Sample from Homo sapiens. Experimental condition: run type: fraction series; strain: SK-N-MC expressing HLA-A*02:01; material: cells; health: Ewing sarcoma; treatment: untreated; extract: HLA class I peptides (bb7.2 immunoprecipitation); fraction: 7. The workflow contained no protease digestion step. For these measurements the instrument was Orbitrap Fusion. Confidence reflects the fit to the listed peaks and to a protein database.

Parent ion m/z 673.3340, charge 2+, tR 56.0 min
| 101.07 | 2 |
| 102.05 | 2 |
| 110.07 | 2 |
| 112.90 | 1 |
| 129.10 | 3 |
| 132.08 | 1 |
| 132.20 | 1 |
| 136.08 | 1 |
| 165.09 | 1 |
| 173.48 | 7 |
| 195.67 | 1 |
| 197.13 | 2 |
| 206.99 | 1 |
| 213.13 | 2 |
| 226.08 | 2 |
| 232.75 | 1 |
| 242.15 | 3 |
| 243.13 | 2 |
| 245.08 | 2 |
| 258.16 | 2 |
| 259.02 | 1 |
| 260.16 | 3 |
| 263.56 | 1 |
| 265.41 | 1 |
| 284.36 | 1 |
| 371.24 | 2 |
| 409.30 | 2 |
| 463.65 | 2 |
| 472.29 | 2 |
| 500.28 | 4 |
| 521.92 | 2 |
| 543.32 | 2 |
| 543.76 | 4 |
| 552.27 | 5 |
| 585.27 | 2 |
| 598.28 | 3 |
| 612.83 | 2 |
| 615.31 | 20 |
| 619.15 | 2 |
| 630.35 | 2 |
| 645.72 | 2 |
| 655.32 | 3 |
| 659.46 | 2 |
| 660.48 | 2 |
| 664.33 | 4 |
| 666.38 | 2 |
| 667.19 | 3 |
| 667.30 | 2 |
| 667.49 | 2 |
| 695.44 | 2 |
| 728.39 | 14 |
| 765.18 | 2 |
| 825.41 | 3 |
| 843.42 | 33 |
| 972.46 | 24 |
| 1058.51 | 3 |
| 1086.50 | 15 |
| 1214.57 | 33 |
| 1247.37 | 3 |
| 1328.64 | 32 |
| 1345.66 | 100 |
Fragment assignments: 101.07 imm. Q; 102.05 imm. E; 242.15 y2-H2O; 243.13 y2-NH3; 245.08 internal ED; 258.16 b2; 260.16 y2; 371.24 b3; 472.29 a4; 500.28 b4; 543.76 b9^2; 598.28 b5-NH3; 615.31 b5; 664.33 prec-H2O^2; 728.39 b6; 825.41 b7-H2O; 843.42 b7; 972.46 b8; 1058.51 a9; 1086.50 b9; 1214.57 b10; 1345.66 prec
ID: RTIEDLDENQL
Certainty: very strong
Chemical formula: C55H92N16O23; Calculated mass: 1344.6521 Da; Precursor error: +1.0 ppm; Explained intensity: 72%; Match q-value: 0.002; From protein: Damage-control phosphatase ARMT1 (ARMT1, Q9H993); Residues: 167-177; Taxon: Homo sapiens; Precursor neutral mass: 1344.653 Da; Order taken from the database: R1-T2